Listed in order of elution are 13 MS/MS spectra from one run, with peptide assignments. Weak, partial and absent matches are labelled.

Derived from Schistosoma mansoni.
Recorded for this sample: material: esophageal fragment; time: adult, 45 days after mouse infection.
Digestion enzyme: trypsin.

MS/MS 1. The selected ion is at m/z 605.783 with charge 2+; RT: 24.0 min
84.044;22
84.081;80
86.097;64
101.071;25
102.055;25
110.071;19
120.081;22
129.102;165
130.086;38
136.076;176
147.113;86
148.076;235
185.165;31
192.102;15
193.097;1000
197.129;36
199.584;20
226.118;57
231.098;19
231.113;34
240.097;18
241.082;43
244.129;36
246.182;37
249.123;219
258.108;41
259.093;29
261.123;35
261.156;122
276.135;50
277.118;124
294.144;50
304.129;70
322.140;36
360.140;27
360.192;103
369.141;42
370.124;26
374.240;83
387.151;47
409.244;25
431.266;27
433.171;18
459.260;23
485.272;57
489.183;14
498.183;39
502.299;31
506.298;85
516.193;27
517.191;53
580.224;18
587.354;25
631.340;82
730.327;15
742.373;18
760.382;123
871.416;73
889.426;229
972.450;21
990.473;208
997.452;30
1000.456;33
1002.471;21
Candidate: [+57.0215]-YTEEEQLNK
Conf.: fairly high, 85%
Runners-up: n/a
PTMs: carbamidomethylation on the N-terminus
Formula: C51H79N13O21
Matched intensity: 69%
Fragment assignments: y1 +K = 147.113, y2 +N = 261.156, y3 +L = 374.240, y4 +Q = 502.299, y5 +E = 631.340, y6 +E = 760.382, y7 +E = 889.426, y8 +T = 990.473, b2 +[+57.0215]-YT = 322.140, b4 +EE = 580.224, y1-H2O = 129.102, y1-NH3 = 130.086, y2-NH3 = 244.129, y4-NH3 = 485.272, y6-H2O = 742.373, y7-H2O = 871.416, b2-H2O = 304.129, b3-H2O = 433.171, a1 = 193.097, a2 = 294.144, int. TE = 231.098, int. EQ-H2O = 240.097, int. EE-H2O = 241.082, int. EQ = 258.108, int. EE = 259.093, int. TEE = 360.140, int. EEQ-H2O = 369.141, int. EEQ = 387.151, int. TEEE = 489.183, int. EEEQ = 516.193, E-H2O immonium = 84.044, K-NH3 immonium = 84.081, L/I immonium = 86.097, Q immonium = 101.071, E immonium = 102.055, Y immonium = 136.076

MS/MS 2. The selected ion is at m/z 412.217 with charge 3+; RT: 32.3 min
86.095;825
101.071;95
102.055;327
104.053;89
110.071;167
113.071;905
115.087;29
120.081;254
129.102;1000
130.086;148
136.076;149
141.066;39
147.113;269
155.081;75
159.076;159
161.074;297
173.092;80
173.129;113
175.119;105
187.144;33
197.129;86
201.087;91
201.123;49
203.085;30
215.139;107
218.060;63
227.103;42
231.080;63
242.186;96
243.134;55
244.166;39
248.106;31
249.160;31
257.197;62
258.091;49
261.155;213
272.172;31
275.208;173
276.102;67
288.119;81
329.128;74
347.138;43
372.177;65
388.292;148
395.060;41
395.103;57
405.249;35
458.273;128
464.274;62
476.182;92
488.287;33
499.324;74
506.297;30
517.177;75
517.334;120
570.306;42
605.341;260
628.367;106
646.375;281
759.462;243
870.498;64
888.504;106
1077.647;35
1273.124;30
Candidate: [+57.0215]-MSAEIEELKK
Conf.: medium, 70%
Runners-up: n/a
Fragment assignments: y1 +K = 147.113, y2 +K = 275.208, y3 +L = 388.292, y4 +E = 517.334, y5 +E = 646.375, y6 +I = 759.462, y7 +E = 888.504, b2 +[+57.0215]-MS = 276.102, b3 +A = 347.138, b4 +E = 476.182, y1-H2O = 129.102, y1-NH3 = 130.086, y2-H2O = 257.197, y4-H2O = 499.324, y5-H2O = 628.367, y7-H2O = 870.498, b2-H2O = 258.091, b3-H2O = 329.128, a1 = 161.074, a2 = 248.106, int. SAE = 288.119, int. EIE = 372.177, L/I immonium = 86.095, E immonium = 102.055, M immonium = 104.053

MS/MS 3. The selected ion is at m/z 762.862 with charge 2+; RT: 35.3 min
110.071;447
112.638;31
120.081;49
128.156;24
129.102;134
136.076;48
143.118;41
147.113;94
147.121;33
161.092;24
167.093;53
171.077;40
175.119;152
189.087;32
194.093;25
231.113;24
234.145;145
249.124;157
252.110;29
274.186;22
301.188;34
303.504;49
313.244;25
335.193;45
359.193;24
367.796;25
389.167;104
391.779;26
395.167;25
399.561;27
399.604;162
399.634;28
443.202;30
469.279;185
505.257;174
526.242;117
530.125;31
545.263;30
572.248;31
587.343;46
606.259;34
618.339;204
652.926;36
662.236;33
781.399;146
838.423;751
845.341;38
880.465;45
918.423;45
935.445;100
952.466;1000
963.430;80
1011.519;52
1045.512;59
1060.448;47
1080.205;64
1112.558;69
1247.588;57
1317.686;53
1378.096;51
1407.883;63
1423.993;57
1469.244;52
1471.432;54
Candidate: EFTGHNGYIAC[+57.0215]VR at M+1
Conf.: high, 99%
Runners-up: n/a
PTMs: carbamidomethylation on C11
Formula: C66H98N20O20S
Matched intensity: 57%
Fragment assignments: y1 +R = 175.119, y2 +V = 274.186, y4 +AC[+57.0215] = 505.257, y5 +I = 618.339, y6 +Y = 781.399, y7 +G = 838.423, y8 +N = 952.466, y9 2+ +H = 545.263, y11 +TG = 1247.588, b5 = 572.248, y8-NH3 = 935.445, a2 = 249.124, int. HN = 252.110, int. FTGH = 443.202, H immonium = 110.071, F immonium = 120.081, Y immonium = 136.076

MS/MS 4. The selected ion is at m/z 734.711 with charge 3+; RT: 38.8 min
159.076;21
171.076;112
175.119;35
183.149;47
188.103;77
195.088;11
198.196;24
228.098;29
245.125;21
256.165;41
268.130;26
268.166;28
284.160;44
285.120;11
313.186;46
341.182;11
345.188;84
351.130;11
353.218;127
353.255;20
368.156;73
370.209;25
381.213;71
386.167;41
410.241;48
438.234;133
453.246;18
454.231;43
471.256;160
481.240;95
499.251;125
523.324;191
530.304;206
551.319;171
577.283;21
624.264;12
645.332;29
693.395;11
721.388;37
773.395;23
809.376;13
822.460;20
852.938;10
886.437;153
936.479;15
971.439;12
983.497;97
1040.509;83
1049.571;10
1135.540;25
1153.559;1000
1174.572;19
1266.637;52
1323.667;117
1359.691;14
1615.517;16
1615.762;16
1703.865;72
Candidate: TGGP[+15.9949]GIP[+15.9949]GPIGLP[+15.9949]GPP[+15.9949]GADGKP[+15.9949]GR
Conf.: medium, 65%
Runners-up: n/a
Fragment assignments: y1 +R = 175.119, y3 +P[+15.9949]G = 345.188, y5 +GK = 530.304, y6 +D = 645.332, y8 +GA = 773.395, y9 +P[+15.9949] = 886.437, y10 +P = 983.497, y11 +G = 1040.509, y12 +P[+15.9949] = 1153.559, y12 2+ = 577.283, y13 +L = 1266.637, y14 +G = 1323.667, y18 = 1703.865, b2 +TG = 159.076, b5 +GP[+15.9949]G = 386.167, b6 +I = 499.251, b11 = 936.479, b12 +L = 1049.571, y12-H2O = 1135.540, b5-H2O = 368.156, b6-H2O = 481.240, a3 = 188.103, a6 = 471.256, int. GP[+15.9949] = 171.076, int. GGP[+15.9949] = 228.098, int. P[+15.9949]GP = 268.130, int. GPI = 268.166, int. P[+15.9949]GI = 284.160, int. GGP[+15.9949]G = 285.120, int. GP[+15.9949]GI = 341.182, int. IP[+15.9949]GP = 381.213, int. P[+15.9949]GPIG = 438.234, int. P[+15.9949]GIP[+15.9949]G = 454.231, int. P[+15.9949]GPIGL = 551.319

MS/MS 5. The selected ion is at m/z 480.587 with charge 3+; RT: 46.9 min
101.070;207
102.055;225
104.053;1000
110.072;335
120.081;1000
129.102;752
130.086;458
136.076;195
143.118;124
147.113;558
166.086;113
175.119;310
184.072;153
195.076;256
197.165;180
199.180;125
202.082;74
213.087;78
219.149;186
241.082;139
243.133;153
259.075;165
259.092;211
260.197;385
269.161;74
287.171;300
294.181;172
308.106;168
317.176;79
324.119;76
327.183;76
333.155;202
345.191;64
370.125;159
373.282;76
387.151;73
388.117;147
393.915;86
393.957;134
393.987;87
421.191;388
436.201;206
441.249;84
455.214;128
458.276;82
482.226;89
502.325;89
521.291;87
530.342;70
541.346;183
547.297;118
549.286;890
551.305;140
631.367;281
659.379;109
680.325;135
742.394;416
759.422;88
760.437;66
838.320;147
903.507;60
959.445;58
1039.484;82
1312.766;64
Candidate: KC[+57.0215]FLMQEEIIK at M+1
Conf.: high, 99%
Runners-up: n/a
PTMs: carbamidomethylation on C2
Formula: C64H107N15O18S2
Matched intensity: 60%
Fragment assignments: y1 +K = 147.113, y2 +I = 260.197, y3 +I = 373.282, y4 +E = 502.325, y5 +E = 631.367, y6 +Q = 759.422, b3 +KC[+57.0215]F = 436.201, b4 +L = 549.286, b5 +M = 680.325, y1-H2O = 129.102, y1-NH3 = 130.086, y6-NH3 = 742.394, a4 = 521.291, int. EE-H2O = 241.082, int. EI = 243.133, int. EE = 259.092, int. C[+57.0215]F = 308.106, int. QEE = 387.151, int. C[+57.0215]FL = 421.191, Q immonium = 101.070, E immonium = 102.055, M immonium = 104.053, F immonium = 120.081

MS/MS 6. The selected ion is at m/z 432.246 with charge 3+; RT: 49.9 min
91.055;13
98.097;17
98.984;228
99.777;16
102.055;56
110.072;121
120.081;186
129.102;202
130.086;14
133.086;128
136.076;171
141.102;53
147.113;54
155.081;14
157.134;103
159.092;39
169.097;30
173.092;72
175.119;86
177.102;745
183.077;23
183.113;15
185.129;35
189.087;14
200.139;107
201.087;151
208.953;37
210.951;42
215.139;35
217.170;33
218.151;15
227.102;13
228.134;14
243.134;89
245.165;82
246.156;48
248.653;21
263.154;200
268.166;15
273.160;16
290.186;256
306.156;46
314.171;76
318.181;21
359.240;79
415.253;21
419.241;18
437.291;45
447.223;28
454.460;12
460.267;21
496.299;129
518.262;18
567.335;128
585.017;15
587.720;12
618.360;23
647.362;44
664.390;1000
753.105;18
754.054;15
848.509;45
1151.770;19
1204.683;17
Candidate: [+57.0215]-FLEAIPAHIAR
Conf.: medium, 70%
Runners-up: n/a
Fragment assignments: y1 +R = 175.119, y2 +A = 246.156, y3 +I = 359.240, y4 +H = 496.299, y4 2+ = 248.653, y5 +A = 567.335, y6 +P = 664.390, y8 +AI = 848.509, b2 +[+57.0215]-FL = 318.181, b3 +E = 447.223, b4 +A = 518.262, y6-NH3 = 647.362, a1 = 177.102, a2 = 290.186, int. PA-CO = 141.102, int. AI-CO = 157.134, int. PA = 169.097, int. EA-CO = 173.092, int. EA-H2O = 183.077, int. AI = 185.129, int. EA = 201.087, int. LE-CO = 215.139, int. LE = 243.134, int. PAH = 306.156, int. LEA = 314.171, int. IPAH = 419.241, E immonium = 102.055, H immonium = 110.072, F immonium = 120.081

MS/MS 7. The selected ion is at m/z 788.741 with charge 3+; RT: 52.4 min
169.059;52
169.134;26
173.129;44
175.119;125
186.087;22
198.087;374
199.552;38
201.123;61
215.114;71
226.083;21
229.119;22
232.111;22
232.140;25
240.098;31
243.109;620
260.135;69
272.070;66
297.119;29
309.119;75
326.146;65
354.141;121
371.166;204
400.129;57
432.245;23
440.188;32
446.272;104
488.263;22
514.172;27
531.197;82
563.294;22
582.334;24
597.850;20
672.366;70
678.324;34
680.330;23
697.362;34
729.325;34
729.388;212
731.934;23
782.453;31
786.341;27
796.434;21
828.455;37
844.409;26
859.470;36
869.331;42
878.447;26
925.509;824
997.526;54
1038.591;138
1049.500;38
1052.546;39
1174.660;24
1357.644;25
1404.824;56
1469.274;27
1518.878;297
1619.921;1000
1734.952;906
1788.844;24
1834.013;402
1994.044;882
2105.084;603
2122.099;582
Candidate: [+57.0215]-GQQC[+57.0215]VDTGGPIRIPVGPETLGR
Conf.: medium, 65%
Runners-up: n/a
Fragment assignments: y1 +R = 175.119, y2 +G = 232.140, y4 +TL = 446.272, y6 +PE = 672.366, y7 +G = 729.388, y8 +V = 828.455, y9 +P = 925.509, y10 +I = 1038.591, y11 2+ +R = 597.850, y13 +PI = 1404.824, y15 +GG = 1518.878, y16 +T = 1619.921, y17 +D = 1734.952, y18 +V = 1834.013, y19 +C[+57.0215] = 1994.044, y19 2+ = 997.526, y20 +Q = 2122.099, b2 +[+57.0215]-GQ = 243.109, b3 +Q = 371.166, b4 +C[+57.0215] = 531.197, y17-NH3 2+ = 859.470, y20-NH3 = 2105.084, y20-H2O 2+ = 1052.546, b2-NH3 = 226.083, b3-NH3 = 354.141, b4-NH3 = 514.172, a2 = 215.114

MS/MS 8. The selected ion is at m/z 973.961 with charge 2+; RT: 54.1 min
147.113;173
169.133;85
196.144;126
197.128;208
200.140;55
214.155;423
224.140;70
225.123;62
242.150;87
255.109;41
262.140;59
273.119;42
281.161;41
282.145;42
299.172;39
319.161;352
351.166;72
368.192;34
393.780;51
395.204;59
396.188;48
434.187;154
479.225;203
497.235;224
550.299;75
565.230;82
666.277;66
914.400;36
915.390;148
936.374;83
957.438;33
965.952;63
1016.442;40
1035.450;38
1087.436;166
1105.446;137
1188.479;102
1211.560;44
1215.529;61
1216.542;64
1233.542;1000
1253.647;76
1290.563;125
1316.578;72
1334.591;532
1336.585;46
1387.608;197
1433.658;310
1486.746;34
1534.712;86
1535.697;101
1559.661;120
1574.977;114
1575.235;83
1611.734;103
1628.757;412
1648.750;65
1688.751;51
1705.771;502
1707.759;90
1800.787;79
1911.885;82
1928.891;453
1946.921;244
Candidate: none found

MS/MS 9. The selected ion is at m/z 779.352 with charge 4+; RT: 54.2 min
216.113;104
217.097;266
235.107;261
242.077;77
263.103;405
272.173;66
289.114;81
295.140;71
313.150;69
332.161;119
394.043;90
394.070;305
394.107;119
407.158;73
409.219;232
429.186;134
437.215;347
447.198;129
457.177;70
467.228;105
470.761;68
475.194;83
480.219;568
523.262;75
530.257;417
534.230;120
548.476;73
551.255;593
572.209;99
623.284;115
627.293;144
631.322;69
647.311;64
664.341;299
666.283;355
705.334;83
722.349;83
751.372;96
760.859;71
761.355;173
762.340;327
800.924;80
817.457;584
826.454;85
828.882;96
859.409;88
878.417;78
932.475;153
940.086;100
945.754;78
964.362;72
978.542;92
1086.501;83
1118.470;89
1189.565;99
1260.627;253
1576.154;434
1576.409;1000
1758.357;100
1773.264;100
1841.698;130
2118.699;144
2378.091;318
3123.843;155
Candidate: FDSGSGWPSFYQVHGSN[+0.9840]GRDDSQTNVIR
Conf.: fairly high, 85%
Runners-up: n/a
PTMs: deamidation on N17
Formula: C134H192N40O47
Matched intensity: 24%
Fragment assignments: y7 = 817.457, y8 +D = 932.475, y11 +GRD = 1260.627, y15 2+ = 828.882, y16 2+ +V = 878.417, y21 = 2378.091, y21 2+ = 1189.565, b2 +FD = 263.103, b4 +SG = 407.158, a2 = 235.107, int. SGSG = 289.114, int. PSF = 332.161, int. PSFYQ = 623.284, int. PSFYQV = 722.349

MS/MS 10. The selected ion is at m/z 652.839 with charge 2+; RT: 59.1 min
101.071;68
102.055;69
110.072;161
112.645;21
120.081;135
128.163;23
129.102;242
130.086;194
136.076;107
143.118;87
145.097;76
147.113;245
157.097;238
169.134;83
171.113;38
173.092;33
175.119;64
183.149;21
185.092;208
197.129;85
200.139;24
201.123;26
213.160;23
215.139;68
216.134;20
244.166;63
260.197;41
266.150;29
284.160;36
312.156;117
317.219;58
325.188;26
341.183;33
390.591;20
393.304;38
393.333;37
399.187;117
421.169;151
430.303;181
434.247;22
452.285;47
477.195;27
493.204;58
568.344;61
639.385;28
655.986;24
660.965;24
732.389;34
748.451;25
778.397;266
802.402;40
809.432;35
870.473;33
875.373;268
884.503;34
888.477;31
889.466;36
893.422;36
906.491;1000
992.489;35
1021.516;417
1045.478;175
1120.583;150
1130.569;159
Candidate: SPVDPIEDLGLK + a sodium ion in place of a proton (+21.982 Da) (site open)
Conf.: fairly high, 90%
Runners-up: n/a
Fragment assignments: y1 +K = 147.113, y2 +L = 260.197, y3 +G = 317.219, y4 +L = 430.303, y7 +IE[+21.9819]D = 809.432, y8 +P = 906.491, y9 +D = 1021.516, y10 +V = 1120.583, b2 +SP = 185.092, b3 +V = 284.160, b4 +D = 399.187, b8 = 875.373, b10 +LG = 1045.478, y1-H2O = 129.102, y1-NH3 = 130.086, y8-H2O = 888.477, y8-NH3 = 889.466, b3-H2O = 266.150, a2 = 157.097, int. LG-CO = 143.118, int. PV-CO = 169.134, int. LG = 171.113, int. PV = 197.129, int. PVD = 312.156, int. DPIE[+21.9819] = 477.195

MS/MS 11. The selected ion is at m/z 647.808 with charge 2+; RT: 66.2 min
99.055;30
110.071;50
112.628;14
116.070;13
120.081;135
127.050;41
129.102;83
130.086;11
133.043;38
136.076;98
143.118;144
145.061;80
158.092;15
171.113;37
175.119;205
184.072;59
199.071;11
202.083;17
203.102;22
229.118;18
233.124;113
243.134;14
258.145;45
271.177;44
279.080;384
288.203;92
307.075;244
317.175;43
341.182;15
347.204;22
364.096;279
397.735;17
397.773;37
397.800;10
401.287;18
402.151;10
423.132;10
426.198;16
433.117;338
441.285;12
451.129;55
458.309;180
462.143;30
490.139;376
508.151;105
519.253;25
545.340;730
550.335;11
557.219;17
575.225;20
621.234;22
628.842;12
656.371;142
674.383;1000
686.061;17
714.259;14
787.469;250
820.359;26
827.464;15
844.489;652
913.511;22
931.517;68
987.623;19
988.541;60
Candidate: C[+39.9949]YGSGLESGLLR
Conf.: medium, 75%
Runners-up: n/a
Fragment assignments: y1 +R = 175.119, y2 +L = 288.203, y3 +L = 401.287, y4 +G = 458.309, y5 +S = 545.340, y6 +E = 674.383, y7 +L = 787.469, y8 +G = 844.489, y9 +S = 931.517, y10 +G = 988.541, b2 +C[+39.9949]Y = 307.075, b3 +G = 364.096, b4 +S = 451.129, b5 +G = 508.151, b6 +L = 621.234, y1-NH3 = 158.092, y2-NH3 = 271.177, y4-NH3 = 441.285, y6-H2O = 656.371, y8-NH3 = 827.464, y9-H2O = 913.511, b4-H2O = 433.117, b5-H2O = 490.139, a2 = 279.080, a4 = 423.132, int. GS-H2O = 127.050, int. GL-CO = 143.118, int. GS = 145.061, int. GL = 171.113, int. GSG-H2O = 184.072, int. GSG = 202.083, int. LE = 243.134, int. SGL = 258.145, Y immonium = 136.076

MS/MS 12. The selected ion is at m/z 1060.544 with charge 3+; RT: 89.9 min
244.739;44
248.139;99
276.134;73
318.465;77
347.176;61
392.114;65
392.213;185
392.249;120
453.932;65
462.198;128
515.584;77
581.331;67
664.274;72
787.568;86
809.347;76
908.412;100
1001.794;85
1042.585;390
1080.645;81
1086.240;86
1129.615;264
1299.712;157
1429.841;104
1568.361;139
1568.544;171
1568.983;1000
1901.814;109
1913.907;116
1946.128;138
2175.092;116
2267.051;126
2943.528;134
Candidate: [+57.0215]-AFADAFEVIPYTLAENAGLSPVQTVTELR
Conf.: very low, 35%
Runners-up: n/a
Fragment assignments: y9 = 1042.585, y10 +S = 1129.615, y12 +GL = 1299.712, b2 +[+57.0215]-AF = 276.134, b3 +A = 347.176, b4 +D = 462.198, b7 +AFE = 809.347, b8 +V = 908.412, a2 = 248.139

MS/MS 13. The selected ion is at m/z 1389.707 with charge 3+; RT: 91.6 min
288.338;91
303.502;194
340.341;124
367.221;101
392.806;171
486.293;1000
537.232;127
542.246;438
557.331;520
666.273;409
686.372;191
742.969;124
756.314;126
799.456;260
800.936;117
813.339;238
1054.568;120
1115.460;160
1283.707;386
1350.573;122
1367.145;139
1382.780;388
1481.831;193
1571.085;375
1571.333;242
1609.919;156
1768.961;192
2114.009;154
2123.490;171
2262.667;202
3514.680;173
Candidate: [+57.0215]-SSSFAEFSQSYAIPETVDPLSVSAQVVGNTLVLEAPLEK
Conf.: low, 40%
Runners-up: n/a
Fragment assignments: y4 = 486.293, y5 +A = 557.331, y6 +E = 686.372, y7 +L = 799.456, y12 = 1283.707, y13 +V = 1382.780, y15 +QV = 1609.919, b5 = 537.232, b6 +E = 666.273, b7 +F = 813.339, b10 +SQS = 1115.460, int. PETVD = 542.246